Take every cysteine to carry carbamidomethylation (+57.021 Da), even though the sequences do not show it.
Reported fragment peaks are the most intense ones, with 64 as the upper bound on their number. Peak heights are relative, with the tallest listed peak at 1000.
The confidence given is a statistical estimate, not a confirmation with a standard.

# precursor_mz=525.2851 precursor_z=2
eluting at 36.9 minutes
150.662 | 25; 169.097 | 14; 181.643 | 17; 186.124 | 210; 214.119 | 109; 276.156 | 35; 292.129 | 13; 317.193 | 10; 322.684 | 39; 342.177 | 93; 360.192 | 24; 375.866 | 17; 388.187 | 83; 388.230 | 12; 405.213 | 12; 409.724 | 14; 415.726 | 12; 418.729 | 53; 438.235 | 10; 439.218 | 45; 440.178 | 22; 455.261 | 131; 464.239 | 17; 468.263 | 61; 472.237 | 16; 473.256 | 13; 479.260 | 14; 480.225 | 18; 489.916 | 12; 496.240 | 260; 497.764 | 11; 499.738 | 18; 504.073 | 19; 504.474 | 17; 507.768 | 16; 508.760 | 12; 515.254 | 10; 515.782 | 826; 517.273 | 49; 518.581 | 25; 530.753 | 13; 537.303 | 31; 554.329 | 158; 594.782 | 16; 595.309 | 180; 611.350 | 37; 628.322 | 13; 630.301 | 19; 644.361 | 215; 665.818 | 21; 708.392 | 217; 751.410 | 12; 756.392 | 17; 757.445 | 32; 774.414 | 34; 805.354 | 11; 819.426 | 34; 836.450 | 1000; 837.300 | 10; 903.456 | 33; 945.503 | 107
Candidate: NVQLVGYEK, probability 99%
Theoretical neutral mass: 1048.5553 Da | Share of listed intensity explained: 59% | Observed mass: 1048.556 Da | Termini: one end was not made by the enzyme | Order not fixed by the main ion series: none
Fragment matches:
150.662 | 25 "?"; 169.097 | 14 "?"; 181.643 | 17 "?"; 186.124 | 210 "a_2+"; 214.119 | 109 "b_2+"; 276.156 | 35 "y_2+"; 292.129 | 13 "?"; 317.193 | 10 "?"; 322.684 | 39 "?"; 342.177 | 93 "b_3+"; 360.192 | 24 "?"; 375.866 | 17 "?"; 388.187 | 83 "?"; 388.230 | 12 "?"; 405.213 | 12 "?"; 409.724 | 14 "y_7-H2O++"; 415.726 | 12 "?"; 418.729 | 53 "y_7++"; 438.235 | 10 "b_4-NH3+"; 439.218 | 45 "y_3+"; 440.178 | 22 "?"; 455.261 | 131 "b_4+"; 464.239 | 17 "?"; 468.263 | 61 "y_8++"; 472.237 | 16 "?"; 473.256 | 13 "?"; 479.260 | 14 "?"; 480.225 | 18 "?"; 489.916 | 12 "?"; 496.240 | 260 "y_4+"; 497.764 | 11 "?"; 499.738 | 18 "?"; 504.073 | 19 "?"; 504.474 | 17 "?"; 507.768 | 16 "?"; 508.760 | 12 "?"; 515.254 | 10 "?"; 515.782 | 826 "?"; 517.273 | 49 "?"; 518.581 | 25 "?"; 530.753 | 13 "?"; 537.303 | 31 "b_5-NH3+"; 554.329 | 158 "b_5+"; 594.782 | 16 "?"; 595.309 | 180 "y_5+"; 611.350 | 37 "b_6+"; 628.322 | 13 "?"; 630.301 | 19 "?"; 644.361 | 215 "?"; 665.818 | 21 "?"; 708.392 | 217 "y_6+"; 751.410 | 12 "?"; 756.392 | 17 "?"; 757.445 | 32 "?"; 774.414 | 34 "b_7+"; 805.354 | 11 "?"; 819.426 | 34 "y_7-NH3+"; 836.450 | 1000 "y_7+"; 837.300 | 10 "?"; 903.456 | 33 "b_8+"; 945.503 | 107 "?"

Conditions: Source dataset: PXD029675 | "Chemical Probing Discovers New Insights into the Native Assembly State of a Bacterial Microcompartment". organism=Salmonella enterica subsp. enterica serovar Typhimurium str. LT2. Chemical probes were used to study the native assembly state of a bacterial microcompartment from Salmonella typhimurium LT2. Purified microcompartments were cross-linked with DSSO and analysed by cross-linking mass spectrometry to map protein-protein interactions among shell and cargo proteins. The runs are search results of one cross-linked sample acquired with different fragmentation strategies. Recorded for this sample: strain: LT2; treatment: DSSO cross-linker. Proteolysis was carried out with trypsin. MS/MS on Orbitrap Fusion Lumos, fragmentation by CID.